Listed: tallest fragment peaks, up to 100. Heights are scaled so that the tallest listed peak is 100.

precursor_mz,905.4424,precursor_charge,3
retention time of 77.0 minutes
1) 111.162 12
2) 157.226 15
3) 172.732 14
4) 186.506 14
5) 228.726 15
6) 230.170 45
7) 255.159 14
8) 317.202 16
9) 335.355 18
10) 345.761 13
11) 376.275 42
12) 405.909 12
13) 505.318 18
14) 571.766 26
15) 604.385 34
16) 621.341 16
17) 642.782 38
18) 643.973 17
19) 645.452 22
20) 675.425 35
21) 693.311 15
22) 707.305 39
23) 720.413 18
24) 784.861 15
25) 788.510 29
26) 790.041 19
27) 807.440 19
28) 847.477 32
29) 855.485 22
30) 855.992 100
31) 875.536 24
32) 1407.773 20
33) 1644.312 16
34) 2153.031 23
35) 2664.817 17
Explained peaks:
  376.275 y1
  505.318 y2
  604.385 y3
  675.425 y4
  788.510 y5
  875.536 y6
  621.341 b3
  720.413 b4
  807.440 b5
  230.170 intact tag
Match: [TMT6plex]-LDYVSM[Oxidation]MC[Methylthio]NEQAYSLAVEK[TMT6plex] 55%; or [TMT6plex]-LDYVSMM[Oxidation]C[Methylthio]NEQAYSLAVEK[TMT6plex] 45%
Positional isomers that this scan does not fully resolve.
Measured neutral mass: 2713.305 Da

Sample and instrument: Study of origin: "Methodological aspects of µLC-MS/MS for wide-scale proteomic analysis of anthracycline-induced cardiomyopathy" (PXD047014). The sample originates from Oryctolagus cuniculus. The sample: strain: New Zealand White; material: left ventricular myocardium; tmt channels: daunorubicin-treated and saline control, 3 animals each. Digestion protease: trypsin. MS/MS on Q Exactive, fragmentation by HCD.